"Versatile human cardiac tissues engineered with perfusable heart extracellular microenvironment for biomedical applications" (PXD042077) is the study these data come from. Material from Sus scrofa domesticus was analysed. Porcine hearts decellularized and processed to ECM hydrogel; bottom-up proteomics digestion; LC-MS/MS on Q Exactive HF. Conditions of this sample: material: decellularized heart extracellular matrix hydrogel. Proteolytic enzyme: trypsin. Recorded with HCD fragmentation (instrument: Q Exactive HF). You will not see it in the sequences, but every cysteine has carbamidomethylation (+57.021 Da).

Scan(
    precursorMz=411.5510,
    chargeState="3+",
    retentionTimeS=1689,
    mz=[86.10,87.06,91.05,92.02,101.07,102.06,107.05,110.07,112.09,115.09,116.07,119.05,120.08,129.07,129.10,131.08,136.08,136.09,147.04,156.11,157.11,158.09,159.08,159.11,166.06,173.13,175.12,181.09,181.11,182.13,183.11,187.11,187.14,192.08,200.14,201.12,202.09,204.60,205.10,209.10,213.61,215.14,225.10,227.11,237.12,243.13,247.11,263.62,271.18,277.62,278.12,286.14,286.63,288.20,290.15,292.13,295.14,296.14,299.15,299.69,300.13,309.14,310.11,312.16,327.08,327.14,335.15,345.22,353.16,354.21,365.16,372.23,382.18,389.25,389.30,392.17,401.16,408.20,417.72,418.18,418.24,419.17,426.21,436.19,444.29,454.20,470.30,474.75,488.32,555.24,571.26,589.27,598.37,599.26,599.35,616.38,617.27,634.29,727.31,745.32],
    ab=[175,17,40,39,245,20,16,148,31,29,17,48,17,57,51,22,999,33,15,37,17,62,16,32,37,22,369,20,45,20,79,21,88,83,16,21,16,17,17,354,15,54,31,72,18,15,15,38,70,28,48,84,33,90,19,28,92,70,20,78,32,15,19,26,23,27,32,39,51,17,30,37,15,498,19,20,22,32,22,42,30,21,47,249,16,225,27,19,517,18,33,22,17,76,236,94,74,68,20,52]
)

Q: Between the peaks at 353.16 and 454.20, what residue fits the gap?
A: Observed difference: 101.04. Matching residue: threonine (T). Residue mass: 101.05.

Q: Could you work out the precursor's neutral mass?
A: 1231.631 Da, where the mass equals 3 times (m/z − 1.00728).

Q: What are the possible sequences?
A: {"AHSGTYQVTLR": "very strong"}

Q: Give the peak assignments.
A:
- 86.10: immonium L/I
- 101.07: immonium Q
- 110.07: immonium H
- 112.09: immonium R-NH3
- 131.08: internal-GT-CO
- 136.08: immonium Y
- 157.11: y1-H2O
- 158.09: y1-NH3
- 159.08: internal-GT
- 173.13: internal-VT-CO
- 175.12: y1
- 181.11: a2
- 183.11: internal-VT-H2O
- 187.14: internal-TL-CO
- 201.12: internal-VT
- 209.10: b2
- 215.14: internal-TL
- 225.10: internal-HS
- 271.18: y2-NH3
- 278.12: b3-H2O
- 288.20: y2
- 292.13: internal-YQ
- 296.14: b3
- 299.69: y5-H2O(2+)
- 300.13: b6-H2O(2+)
- 309.14: b6(2+)
- 335.15: b4-H2O
- 353.16: b4
- 372.23: y3-NH3
- 389.25: y3
- 426.21: a5
- 436.19: b5-H2O
- 454.20: b5
- 488.32: y4
- 589.27: a6
- 598.37: y5-H2O
- 599.26: b6-H2O
- 599.35: y5-NH3
- 616.38: y5
- 617.27: b6

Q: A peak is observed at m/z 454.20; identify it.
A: Ion: b5. m/z: 454.20. Corresponds to the first 5 residues (AHSGT), charge 1+.

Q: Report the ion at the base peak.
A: Assignment for m/z 136.08: immonium Y, i.e. the immonium ion of tyrosine.